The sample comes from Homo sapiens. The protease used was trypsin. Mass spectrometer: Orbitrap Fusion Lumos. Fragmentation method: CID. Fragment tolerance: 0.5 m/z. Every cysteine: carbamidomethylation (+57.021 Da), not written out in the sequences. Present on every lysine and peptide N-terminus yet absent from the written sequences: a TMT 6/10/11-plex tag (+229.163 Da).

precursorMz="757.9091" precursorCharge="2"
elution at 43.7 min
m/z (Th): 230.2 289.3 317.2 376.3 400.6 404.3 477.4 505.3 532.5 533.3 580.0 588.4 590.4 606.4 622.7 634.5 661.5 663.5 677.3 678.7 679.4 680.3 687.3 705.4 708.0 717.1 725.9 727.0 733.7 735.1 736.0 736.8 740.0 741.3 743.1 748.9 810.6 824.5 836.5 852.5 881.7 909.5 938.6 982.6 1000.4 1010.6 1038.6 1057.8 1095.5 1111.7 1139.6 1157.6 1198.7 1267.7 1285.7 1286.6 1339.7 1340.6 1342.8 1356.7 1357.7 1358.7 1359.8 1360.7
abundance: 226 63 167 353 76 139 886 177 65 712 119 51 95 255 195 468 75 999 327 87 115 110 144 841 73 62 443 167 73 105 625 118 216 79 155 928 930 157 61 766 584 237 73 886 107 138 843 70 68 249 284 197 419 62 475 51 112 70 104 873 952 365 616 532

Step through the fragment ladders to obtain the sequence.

The 2+ precursor ion, m/z 757.9091, has neutral mass 1513.804 Da.

The y series goes from the C-terminus, and its starting value is water plus a proton (19.018):
y2 477.4: +458.4 = maybe K(+229.16) + T; order not shown
y3 606.4: +129.0 = E
y4 663.5: +57.1 = G
y5 810.6: +147.1 = F
y6 881.7: +71.1 = A
y7 982.6: +100.9 = T
y8 1111.7: +129.1 = E
y9 1198.7: +87.0 = S
End of the y ladder to MH+: 316.1 = S with the terminal +229.16

Beginning at a proton (1.007), read the b ions from the N-terminus:
b1 317.2: +316.2 = S with the terminal +229.16
b2 404.3: +87.1 = S
b3 533.3: +129.0 = E
b4 634.5: +101.2 = T
b5 705.4: +70.9 = A
b6 852.5: +147.1 = F
b7 909.5: +57.0 = G
b8 1038.6: +129.1 = E
b9 1139.6: +101.0 = T
MH+ minus water minus the last b ion: 357.2 = K(+229.16)

Match = SSETAFGETK, mass (calc.) = 1513.803 Da.

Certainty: 0.99
Ion assignments: 663.5 (y4), 810.6 (y5), 748.9 (p-H2O^2), 477.4 (y2), 982.6 (y7), 1038.6 (b8), 705.4 (b5), 852.5 (b6), 533.3 (b3), 881.7 (y6), 634.5 (b4), 1198.7 (y9), 376.3 (a2 or y1), 1139.6 (b9), 606.4 (y3), 1111.7 (y8), 909.5 (b7), 505.3 (a3), 317.2 (b1), 824.5 (a6), 404.3 (b2), 1010.6 (a8), 289.3 (a1), 588.4 (y3-H2O)